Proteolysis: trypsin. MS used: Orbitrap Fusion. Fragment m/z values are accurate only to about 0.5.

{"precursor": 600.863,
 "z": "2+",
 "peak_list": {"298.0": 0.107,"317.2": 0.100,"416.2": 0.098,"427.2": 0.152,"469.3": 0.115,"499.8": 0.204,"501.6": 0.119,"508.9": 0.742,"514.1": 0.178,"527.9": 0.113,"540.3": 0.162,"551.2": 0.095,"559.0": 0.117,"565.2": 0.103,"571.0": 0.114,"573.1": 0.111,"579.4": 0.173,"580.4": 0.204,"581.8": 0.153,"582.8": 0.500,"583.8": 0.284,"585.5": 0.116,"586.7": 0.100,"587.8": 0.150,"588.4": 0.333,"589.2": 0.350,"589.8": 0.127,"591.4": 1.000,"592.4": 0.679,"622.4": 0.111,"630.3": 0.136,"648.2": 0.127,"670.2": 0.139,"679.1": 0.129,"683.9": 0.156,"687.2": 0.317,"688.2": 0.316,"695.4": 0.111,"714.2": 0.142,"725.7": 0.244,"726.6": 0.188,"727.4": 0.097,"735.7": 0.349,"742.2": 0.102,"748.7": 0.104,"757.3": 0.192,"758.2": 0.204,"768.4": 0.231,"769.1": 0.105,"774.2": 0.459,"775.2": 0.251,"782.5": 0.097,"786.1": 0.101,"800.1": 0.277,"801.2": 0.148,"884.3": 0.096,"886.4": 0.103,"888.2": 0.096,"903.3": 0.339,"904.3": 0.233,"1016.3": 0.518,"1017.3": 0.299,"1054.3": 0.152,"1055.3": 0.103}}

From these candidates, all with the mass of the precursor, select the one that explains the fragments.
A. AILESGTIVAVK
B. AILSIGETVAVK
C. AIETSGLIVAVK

A
Matched fragment ions of the b and y series: 15 for A, 9 for B and 9 for C.

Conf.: high
Peak assignments: 591.4 (precursor-H2O²⁺); 508.9 (y10²⁺); 1016.3 (y10); 774.2 (y8); 903.3 (y9); 687.2 (y7); 1017.3 (y10 M+1); 775.2 (y8 M+1); 904.3 (y9 M+1); 514.1 (b5); 427.2 (b4); 1054.3 (b11); 670.2 (y7-NH3); 630.3 (y6); 298.0 (b3); 1055.3 (b11 M+1); 565.2 (y11²⁺); 416.2 (y4); 884.3 (b9)